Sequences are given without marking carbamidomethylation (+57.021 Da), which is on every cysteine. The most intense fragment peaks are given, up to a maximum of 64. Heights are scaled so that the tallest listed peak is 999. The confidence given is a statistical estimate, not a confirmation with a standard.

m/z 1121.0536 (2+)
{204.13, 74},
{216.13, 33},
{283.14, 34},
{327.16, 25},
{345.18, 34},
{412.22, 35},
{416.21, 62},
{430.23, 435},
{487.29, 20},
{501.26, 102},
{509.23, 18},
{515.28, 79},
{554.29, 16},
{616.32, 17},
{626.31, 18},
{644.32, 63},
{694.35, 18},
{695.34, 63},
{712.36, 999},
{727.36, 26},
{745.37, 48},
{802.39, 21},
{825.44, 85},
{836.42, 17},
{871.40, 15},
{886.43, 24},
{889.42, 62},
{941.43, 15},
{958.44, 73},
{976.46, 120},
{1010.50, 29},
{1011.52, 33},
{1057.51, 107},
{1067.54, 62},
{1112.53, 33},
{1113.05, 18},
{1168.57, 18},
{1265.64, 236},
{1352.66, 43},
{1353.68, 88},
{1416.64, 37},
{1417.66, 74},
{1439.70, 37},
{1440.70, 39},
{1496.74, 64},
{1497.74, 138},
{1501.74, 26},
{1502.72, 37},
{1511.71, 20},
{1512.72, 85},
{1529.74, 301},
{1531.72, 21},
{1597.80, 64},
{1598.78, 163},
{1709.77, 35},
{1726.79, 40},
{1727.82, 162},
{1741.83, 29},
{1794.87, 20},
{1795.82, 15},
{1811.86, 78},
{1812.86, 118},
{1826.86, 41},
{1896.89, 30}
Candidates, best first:
- SKEAVETGSSPTGGQIPNAPEGK - 99%
Theoretical neutral mass: 2240.0921 Da
Matched intensity: 78%
From protein: Uncharacterized protein (SMACR_08786, A0A8S8ZN36)
Taxon: Sordaria macrospora
Order not shown by the fragments: S1-K2, P11-T12, G13-Q15, P17-N18, P20-E21, G22-K23
Annotated peaks: 204.13 = y(2), 216.13 = b(2), 283.14 = internal PNA, 327.16 = b(3)-H2O, 345.18 = b(3), 412.22 = y(4)-H2O, 416.21 = b(4), 430.23 = y(4), 487.29 = a(5), 501.26 = y(5), 509.23 = internal PNAPE, 515.28 = b(5), 554.29 = internal PTGGQI, 626.31 = b(6)-H2O, 644.32 = b(6), 694.35 = y(7)-H2O, 695.34 = y(7)-NH3, 712.36 = y(7), 727.36 = b(7)-H2O, 745.37 = b(7), 802.39 = b(8), 825.44 = y(8), 871.40 = b(9)-H2O, 889.42 = b(9), 958.44 = b(10)-H2O, 976.46 = b(10), 1067.54 = y(11), 1112.53 = precursor-NH3^2, 1265.64 = y(13), 1352.66 = y(14), 1416.64 = b(15), 1439.70 = y(15), 1440.70 = y(15)+i, 1496.74 = y(16), 1501.74 = a(16), 1511.71 = b(16)-H2O, 1512.72 = b(16)-NH3, 1529.74 = b(16), 1597.80 = y(17), 1709.77 = y(18)-NH3, 1726.79 = y(18), 1794.87 = b(19)-NH3, 1811.86 = b(19), 1812.86 = b(19)+i

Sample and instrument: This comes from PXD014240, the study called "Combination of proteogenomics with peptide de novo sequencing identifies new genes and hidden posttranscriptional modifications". Species sampled: Sordaria macrospora. The sample: strain: R19027 (wild type); genotype: wild type; genome: PRJNA391581; material: mycelium; time: 7 days; medium: BMM liquid medium; method: trypsin digestion, pH 8. Digestion was done with trypsin.